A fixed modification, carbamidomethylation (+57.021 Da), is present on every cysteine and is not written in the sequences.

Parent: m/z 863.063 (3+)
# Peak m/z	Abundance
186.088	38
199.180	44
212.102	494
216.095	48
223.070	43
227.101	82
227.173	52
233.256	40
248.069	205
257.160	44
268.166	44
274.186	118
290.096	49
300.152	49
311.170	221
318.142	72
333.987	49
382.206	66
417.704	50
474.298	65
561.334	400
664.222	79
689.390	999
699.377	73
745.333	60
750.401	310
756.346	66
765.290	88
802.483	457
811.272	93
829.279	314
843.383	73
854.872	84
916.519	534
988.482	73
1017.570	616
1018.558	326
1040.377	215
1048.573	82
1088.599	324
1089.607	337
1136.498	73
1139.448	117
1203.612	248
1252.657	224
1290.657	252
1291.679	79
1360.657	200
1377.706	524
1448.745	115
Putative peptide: SCFGM(ox)TEPNVASSDATNIQSSIVR
Reliability: 99%
PTMs: oxidation on M5
Formula: C105H171N31O41S2
Matched intensity: 77%
Bonds covered: 15 of 23
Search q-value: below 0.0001
Observed mass: 2586.167 Da
Ions assigned: 274.19 y2 +VR; 474.30 y4 +SI; 561.33 y5 +S; 689.39 y6 +Q; 802.48 y7 +I; 916.52 y8 +N; 1017.57 y9 +T; 1088.60 y10 +A; 1203.61 y11 +D; 1290.66 y12 +S; 1377.71 y13 +S; 1448.75 y14 +A; 248.07 b2 +SC; 829.28 b7; 1040.38 b9 +PN; 1139.45 b10 +V; 257.16 y2-NH3; 1360.66 y13-NH3; 811.27 b7-H2O; 212.10 int(PN); 216.10 int(TN); 227.10 int(EP); 290.10 int(SSD); 311.17 int(PNV); 382.21 int(PNVA); 1089.61 y10 13C

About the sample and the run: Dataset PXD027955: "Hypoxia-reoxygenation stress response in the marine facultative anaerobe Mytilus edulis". Organism: Mytilus edulis. Recorded for this sample: material: digestive gland mitochondria; extract: phosphoprotein enrichment; treatment: normoxic control. Digestion protease: trypsin. Instrument: Q Exactive.